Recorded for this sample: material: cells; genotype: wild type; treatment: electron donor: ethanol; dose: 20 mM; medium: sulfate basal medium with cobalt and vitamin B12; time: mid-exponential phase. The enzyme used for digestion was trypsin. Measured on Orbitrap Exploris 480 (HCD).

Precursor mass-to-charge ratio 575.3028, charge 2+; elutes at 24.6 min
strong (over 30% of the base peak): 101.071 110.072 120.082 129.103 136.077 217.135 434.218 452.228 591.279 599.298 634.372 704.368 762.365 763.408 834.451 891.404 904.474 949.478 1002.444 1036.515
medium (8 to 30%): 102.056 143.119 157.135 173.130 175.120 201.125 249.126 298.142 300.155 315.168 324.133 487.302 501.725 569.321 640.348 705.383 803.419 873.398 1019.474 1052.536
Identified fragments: 175.120 y1, 487.302 y4, 634.372 y5, 763.408 y6, 834.451 y7, 949.478 y8, 1036.515 y9, 201.125 b2, 1019.474 y9-NH3, 298.142 b3-H2O, 173.130 a2, 101.071 imm Q, 102.056 imm E, 120.082 imm F
Assignment: ISDAEFAQLR
Confidence: 0.99
Other candidates: none
Modifications: none | Formula: C50H80N14O17 | Monoisotopic mass: 1148.5826 Da | Error: +7.4 ppm | Share of listed intensity explained: 38% | Bond coverage: 7 of 9 | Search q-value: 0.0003